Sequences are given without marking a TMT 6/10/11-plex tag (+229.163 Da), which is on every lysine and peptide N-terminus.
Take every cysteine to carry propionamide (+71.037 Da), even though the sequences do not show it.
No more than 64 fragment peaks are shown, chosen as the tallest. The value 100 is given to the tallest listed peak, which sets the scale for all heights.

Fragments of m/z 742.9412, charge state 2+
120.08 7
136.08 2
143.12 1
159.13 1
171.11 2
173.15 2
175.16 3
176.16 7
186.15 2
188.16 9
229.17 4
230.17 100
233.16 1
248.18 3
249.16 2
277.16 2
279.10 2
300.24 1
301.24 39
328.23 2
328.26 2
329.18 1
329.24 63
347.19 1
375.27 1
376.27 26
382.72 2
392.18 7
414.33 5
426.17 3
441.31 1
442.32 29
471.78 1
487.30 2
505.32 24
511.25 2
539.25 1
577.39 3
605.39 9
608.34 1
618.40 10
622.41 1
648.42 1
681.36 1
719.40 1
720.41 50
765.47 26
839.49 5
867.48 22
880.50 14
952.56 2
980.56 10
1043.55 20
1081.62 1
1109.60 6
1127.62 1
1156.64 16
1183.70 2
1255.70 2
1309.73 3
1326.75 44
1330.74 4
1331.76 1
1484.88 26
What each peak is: y(1) (376.27), y(2) (505.32), y(3) (618.40), y(4) (765.47), y(5) (880.50), y(6) (1043.55), y(7) (1156.64), b(1) (329.24), b(2) (442.32), b(3) (605.39), b(4) (720.41), b(5) (867.48), b(6) (980.56), b(7) (1109.60), y(2)-H2O (487.30), a(1) (301.24), a(2) (414.33), a(3) (577.39), precursor (1484.88), int IY-CO (249.16), int IY (277.16), int YD (279.10), int IYD (392.18), int YDF (426.17), int IYDF (539.25), imm F (120.08), imm Y (136.08), whole tag (230.17)
Possible identities:
#1 VIYDFIEK: 0.99
Mods: only the fixed ones; Theoretical neutral mass: 1483.8692 Da; Error: -0.9 ppm; Bonds covered: 7 of 7; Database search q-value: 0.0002; Order not shown by the fragments: none

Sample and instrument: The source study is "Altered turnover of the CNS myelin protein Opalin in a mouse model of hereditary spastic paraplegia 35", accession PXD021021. The sample analysed here came from Mus musculus. Experimental condition: material: brain myelin; mixed conditions: wild type and FA2H knockout at 6, 13 and 17 months. Digestion enzyme: trypsin. MS/MS acquired on LTQ Orbitrap Velos. The peak lists were processed by MaxQuant, which moves fragments of known charge to their 1+ m/z.